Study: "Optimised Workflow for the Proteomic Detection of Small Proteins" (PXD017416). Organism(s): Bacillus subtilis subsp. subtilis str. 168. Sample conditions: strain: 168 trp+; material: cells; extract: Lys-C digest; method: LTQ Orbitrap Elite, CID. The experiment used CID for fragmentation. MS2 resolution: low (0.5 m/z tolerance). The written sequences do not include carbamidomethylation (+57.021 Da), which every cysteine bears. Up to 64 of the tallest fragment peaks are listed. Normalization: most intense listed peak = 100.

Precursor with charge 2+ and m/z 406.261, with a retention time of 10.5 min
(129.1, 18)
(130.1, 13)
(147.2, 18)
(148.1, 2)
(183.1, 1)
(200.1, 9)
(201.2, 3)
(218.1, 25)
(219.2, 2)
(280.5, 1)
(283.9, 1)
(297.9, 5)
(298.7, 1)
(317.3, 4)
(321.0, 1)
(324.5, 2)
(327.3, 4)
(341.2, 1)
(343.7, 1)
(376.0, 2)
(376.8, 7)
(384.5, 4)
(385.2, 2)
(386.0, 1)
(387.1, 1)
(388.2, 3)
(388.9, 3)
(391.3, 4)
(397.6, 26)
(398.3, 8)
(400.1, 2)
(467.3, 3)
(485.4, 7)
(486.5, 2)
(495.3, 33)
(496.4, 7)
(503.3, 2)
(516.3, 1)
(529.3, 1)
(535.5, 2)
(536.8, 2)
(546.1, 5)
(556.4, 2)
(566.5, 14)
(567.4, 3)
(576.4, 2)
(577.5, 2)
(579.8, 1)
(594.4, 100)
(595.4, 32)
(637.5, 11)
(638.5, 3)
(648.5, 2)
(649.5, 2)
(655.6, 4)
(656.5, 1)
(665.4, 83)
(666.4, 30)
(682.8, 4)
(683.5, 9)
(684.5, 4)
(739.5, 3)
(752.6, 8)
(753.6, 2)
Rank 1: RVAPAVAK
How sure: 99%
PTMs: none | Chemical formula: C36H66N12O9 | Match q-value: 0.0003 | Protein: Bifunctional malic/malolactic enzyme (ytsJ, O34962) | Location: 370-377 | Observed mass: 810.507 Da
Fragment matches: 594.4 -> b6, 665.4 -> b7, 495.3 -> b5, 595.4 -> b6 isotope, 666.4 -> b7 isotope, 397.6 -> precursor-H2O++, 218.1 -> y2, 147.2 -> y1, 129.1 -> a1 or y1-H2O, 566.5 -> a6, 637.5 -> a7 or y7-H2O, 200.1 -> y2-H2O, 485.4 -> y5, 496.4 -> b5 isotope, 655.6 -> y7, 317.3 -> y3, 327.3 -> b3, 648.5 -> b7-NH3, 576.4 -> b6-H2O, 486.5 -> y5 isotope, 656.5 -> y7 isotope